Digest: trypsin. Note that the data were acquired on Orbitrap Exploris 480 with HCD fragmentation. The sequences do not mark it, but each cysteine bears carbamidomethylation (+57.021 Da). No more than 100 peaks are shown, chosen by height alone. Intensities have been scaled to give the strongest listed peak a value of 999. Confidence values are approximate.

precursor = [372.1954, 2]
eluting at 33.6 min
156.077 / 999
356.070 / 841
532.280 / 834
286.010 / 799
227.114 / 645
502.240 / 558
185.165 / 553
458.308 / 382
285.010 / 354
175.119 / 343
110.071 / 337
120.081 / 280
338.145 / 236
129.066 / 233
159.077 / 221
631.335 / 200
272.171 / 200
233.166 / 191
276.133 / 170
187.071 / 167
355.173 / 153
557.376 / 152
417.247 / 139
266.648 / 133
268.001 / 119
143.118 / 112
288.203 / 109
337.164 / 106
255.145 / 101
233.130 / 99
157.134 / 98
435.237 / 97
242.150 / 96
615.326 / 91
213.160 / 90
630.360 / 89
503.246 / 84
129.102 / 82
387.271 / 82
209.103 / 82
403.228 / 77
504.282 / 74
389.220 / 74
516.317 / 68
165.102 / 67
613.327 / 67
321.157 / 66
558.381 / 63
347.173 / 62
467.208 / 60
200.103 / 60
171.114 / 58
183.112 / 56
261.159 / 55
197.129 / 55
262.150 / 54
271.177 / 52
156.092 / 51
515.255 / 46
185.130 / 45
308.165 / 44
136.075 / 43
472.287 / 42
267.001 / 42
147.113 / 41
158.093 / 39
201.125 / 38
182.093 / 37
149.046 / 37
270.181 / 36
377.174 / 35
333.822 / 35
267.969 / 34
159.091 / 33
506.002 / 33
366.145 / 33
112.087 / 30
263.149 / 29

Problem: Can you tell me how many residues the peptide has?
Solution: Peptide length = 7 residues.

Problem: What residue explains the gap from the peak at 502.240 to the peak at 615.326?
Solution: The distance between the peaks is 113.086, which fits the residue mass of leucine or isoleucine (L/I), 113.084.

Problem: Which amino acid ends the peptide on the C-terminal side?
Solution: Histidine (H).

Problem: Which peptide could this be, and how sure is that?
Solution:
1. GALFQAH (prob. 0.95)

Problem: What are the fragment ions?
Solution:
ion	m/z
imm H	110.07
imm F	120.08
b2	129.07
y1	156.08
y2-H2O	209.10
y2	227.11
b3	242.15
y5 2+	308.17
y3-H2O	337.16
y3-NH3	338.15
int(FQA)	347.17
y3	355.17
b4	389.22
y4	502.24
y4 iso1	503.25
y5	615.33